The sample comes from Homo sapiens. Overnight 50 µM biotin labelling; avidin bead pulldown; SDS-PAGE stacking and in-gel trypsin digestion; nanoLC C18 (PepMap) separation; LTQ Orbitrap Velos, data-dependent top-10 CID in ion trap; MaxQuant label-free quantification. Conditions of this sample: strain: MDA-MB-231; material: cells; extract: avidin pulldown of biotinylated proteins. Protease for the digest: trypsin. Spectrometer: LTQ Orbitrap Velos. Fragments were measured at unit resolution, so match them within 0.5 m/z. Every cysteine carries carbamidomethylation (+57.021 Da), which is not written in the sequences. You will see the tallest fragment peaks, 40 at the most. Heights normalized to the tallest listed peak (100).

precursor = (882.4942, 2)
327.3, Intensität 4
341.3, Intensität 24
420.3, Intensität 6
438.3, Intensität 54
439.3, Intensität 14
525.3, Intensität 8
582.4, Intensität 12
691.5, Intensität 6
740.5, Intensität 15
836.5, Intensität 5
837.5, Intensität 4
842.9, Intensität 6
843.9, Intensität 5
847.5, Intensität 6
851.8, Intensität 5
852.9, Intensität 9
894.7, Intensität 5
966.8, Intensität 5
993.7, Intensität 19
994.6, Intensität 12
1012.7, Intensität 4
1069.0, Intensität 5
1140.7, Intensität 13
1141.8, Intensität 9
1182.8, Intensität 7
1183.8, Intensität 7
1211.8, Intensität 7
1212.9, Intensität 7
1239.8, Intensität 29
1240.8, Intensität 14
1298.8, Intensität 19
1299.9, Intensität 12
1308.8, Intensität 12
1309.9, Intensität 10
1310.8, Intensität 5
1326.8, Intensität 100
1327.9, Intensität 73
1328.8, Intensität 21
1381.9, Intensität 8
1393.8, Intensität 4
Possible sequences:
* (+27.99)-QVAVRPQSVFVSPPPK 85%
PTMs: formylation on the N-terminus
Monoisotopic mass: 1762.9730 Da
From protein: SH3 and PX domain-containing protein 2A (SH3PXD2A, Q5TCZ1)
Taxon: Homo sapiens
Observed mass: 1762.974 Da
Order not shown by the fragments: Q1-A3, V4-R5, P6-S8, P14-K16
Explained peaks: 341.3 is y3 | 438.3 is y4 | 525.3 is y5 | 1182.8 is y11 | 327.3 is b3 | 582.4 is b5 | 894.7 is b8 | 993.7 is b9 | 1140.7 is b10 | 1239.8 is b11 | 1326.8 is b12 | 420.3 is y4-H2O | 1308.8 is b12-H2O | 1211.8 is a11 | 1298.8 is a12 | 439.3 is y4 iso1 | 994.6 is b9 iso1 | 1141.8 is b10 iso1 | 1240.8 is b11 iso1 | 1309.9 is b12-H2O iso1 | 1327.9 is b12 iso1